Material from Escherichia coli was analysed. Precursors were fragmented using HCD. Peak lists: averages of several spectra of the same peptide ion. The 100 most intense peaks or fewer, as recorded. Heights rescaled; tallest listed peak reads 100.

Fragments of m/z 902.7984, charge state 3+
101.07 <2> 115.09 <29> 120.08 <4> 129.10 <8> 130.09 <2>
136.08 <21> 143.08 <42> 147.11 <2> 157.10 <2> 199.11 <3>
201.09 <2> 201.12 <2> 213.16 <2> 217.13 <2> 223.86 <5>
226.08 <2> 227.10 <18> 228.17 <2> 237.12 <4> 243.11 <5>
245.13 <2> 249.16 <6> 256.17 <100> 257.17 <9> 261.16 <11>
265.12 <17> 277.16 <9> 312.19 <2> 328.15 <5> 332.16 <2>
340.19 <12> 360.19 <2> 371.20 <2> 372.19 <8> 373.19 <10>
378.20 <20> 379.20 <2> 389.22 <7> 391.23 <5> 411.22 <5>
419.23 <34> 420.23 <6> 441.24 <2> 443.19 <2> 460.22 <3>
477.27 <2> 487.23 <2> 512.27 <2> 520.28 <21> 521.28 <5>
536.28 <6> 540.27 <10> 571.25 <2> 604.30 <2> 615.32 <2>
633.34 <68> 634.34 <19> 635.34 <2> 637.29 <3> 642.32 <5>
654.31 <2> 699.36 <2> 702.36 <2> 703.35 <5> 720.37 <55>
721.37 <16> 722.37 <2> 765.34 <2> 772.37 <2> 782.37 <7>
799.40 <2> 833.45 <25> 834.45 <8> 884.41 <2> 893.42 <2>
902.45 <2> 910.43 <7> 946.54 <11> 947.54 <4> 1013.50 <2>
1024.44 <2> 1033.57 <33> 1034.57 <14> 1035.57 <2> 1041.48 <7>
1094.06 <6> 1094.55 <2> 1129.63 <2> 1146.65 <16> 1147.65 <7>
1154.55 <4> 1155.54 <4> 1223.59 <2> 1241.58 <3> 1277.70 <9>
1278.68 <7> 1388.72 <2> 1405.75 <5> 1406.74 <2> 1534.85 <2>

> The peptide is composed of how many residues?
Residue count: 23.

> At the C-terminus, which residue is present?
K, lysine.

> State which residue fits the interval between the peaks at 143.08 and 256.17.
With a residue mass of 113.08, leucine or isoleucine (L/I) matches the gap of 113.09.

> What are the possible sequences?
[Carbamyl]-VLYTPEIAENQQMISLLSPFQNK 99%

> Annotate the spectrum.
147.11	y1
261.16	y2
389.22	y3
536.28	y4
633.34	y5
720.37	y6
833.45	y7
946.54	y8
1033.57	y9
1146.65	y10
1277.70	y11
1405.75	y12
1094.06	y19(2+)
143.08	b1
256.17	b2
419.23	b3
520.28	b4
129.10	y1-18
130.09	y1-17
371.20	y3-18
372.19	y3-17
702.36	y6-18
703.35	y6-17
1129.63	y10-17
1388.72	y12-17
115.09	a1
228.17	a2
391.23	a3
199.11	int. TP
201.09	int. AE
201.12	int. IS
217.13	int. MI-28
227.10	int. PE
237.12	int. YT-28
243.11	int. NQ
245.13	int. MI
249.16	int. LY-28
265.12	int. YT
277.16	int. LY
328.15	int. TPE
332.16	int. MIS
340.19	int. PEI
360.19	int. LYT-18
373.19	int. QMI
378.20	int. LYT
411.22	int. PEIA
441.24	int. TPEI
443.19	int. AENQ
460.22	int. QMIS
487.23	int. PFQN
540.27	int. PEIAE
654.31	int. PEIAEN
101.07	Imm-Q
120.08	Imm-F
136.08	Imm-Y
257.17	b2+i
379.20	int. LYT+i
420.23	b3+i
521.28	b4+i
634.34	y5+i
635.34	y5+2i
721.37	y6+i
722.37	y6+2i
834.45	y7+i
947.54	y8+i
1034.57	y9+i
1035.57	y9+2i
1094.55	y19(2+)+i
1147.65	y10+i
1406.74	y12+i